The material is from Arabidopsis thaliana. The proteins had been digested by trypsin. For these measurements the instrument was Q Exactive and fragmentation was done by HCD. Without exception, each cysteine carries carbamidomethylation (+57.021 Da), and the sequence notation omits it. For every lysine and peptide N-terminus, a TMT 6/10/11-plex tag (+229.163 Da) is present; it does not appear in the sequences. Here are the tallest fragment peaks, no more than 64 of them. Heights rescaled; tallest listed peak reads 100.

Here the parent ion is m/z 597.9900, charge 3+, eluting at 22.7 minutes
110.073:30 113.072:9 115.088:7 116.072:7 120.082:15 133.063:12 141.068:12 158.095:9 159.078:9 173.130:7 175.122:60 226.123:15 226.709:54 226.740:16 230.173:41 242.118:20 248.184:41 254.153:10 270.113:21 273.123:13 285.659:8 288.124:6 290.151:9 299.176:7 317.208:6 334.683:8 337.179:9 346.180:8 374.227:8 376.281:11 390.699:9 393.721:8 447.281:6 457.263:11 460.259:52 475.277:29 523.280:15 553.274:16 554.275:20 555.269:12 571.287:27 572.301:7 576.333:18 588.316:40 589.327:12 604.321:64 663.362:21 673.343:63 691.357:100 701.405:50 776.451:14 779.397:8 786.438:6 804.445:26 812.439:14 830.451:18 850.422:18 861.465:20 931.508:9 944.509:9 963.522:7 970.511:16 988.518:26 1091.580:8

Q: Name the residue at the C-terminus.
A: R, that is, arginine.

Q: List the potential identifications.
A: SGTESLGTELQGIDR
ID confidence: 99%

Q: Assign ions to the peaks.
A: 141.068 is GT-H2O internal | 158.095 is y1-NH3 | 159.078 is GT internal | 175.122 is y1 | 230.173 is intact tag | 270.113 is GTE-H2O internal | 273.123 is y2-NH3 | 285.659 is y5-H2O(2+) | 288.124 is GTE internal | 290.151 is y2 | 299.176 is LQG internal | 317.208 is b1 | 374.227 is b2 | 447.281 is a3 | 457.263 is b3-H2O | 460.259 is y4 | 475.277 is b3 | 571.287 is y5-NH3 | 576.333 is a4 | 588.316 is y5 | 589.327 is y5 M+1 | 604.321 is b4 | 663.362 is a5 | 673.343 is b5-H2O | 691.357 is b5 | 701.405 is y6 | 776.451 is a6 | 786.438 is b6-H2O | 804.445 is b6 | 812.439 is y7-H2O | 830.451 is y7 | 861.465 is b7 | 931.508 is y8 | 944.509 is b8-H2O | 970.511 is y9-H2O | 988.518 is y9

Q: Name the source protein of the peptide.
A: Vacuolar protein sorting-associated protein 25 (VPS25, Q8VZC9), residues 132 to 146.

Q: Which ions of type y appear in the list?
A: y1, y2, y4, y5, y6, y7, y8 and y9.

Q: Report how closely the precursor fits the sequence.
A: Taking 597.9810 as the calculated m/z, the error equals +15.0 ppm.

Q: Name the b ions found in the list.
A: b1, b2, b3, b4, b5, b6 and b7.